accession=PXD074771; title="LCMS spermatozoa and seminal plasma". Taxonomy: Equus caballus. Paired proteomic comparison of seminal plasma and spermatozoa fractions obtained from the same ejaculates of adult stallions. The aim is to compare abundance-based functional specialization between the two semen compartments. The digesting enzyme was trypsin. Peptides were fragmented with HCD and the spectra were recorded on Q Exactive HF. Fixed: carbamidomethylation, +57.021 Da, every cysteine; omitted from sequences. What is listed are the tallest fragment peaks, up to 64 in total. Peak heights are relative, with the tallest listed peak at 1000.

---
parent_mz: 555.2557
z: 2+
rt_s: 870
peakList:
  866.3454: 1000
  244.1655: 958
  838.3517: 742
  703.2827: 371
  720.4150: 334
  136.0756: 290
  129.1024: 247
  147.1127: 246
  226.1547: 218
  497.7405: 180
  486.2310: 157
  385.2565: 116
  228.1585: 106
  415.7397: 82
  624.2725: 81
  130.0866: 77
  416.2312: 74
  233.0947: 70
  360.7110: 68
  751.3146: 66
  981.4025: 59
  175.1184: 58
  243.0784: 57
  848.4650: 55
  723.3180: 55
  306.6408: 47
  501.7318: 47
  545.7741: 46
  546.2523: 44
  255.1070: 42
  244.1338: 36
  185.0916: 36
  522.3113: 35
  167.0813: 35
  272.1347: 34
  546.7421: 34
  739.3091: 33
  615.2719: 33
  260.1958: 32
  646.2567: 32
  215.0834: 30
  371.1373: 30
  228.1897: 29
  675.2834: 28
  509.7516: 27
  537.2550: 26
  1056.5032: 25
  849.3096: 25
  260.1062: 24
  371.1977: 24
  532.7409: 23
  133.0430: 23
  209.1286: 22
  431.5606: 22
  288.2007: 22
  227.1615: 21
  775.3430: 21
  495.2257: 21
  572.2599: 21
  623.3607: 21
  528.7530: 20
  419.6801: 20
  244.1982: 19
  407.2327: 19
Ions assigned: y1-H2O+ at 129.1024, y1-NH3+ at 130.0866, immonium C(cam) at 133.0430, immonium Y at 136.0756, y1+ at 147.1127, y2-H2O+ at 226.1547, y2+ at 244.1655, b2-NH3+ at 255.1070, b2+ at 272.1347, b3+ at 371.1977, y3+ at 407.2327, b4+ at 486.2310, y8++ at 497.7405, precursor-H2O++ at 546.2523, precursor-NH3++ at 546.7421, y5+ at 624.2725, b5+ at 646.2567, a6+ at 675.2834, b6+ at 703.2827, y6+ at 739.3091, a7+ at 838.3517, b7-NH3+ at 849.3096, b7+ at 866.3454
Best hit: DRVDCGYPK
Estimated confidence: secure, 99%
Alternative assignments: nothing close
Mods: only the fixed ones; Theoretical neutral mass: 1108.4971 Da; Mass error: -0.3 ppm; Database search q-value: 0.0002; Organism: Equus caballus; Observed mass: 1108.497 Da; Stretches of unproven order: none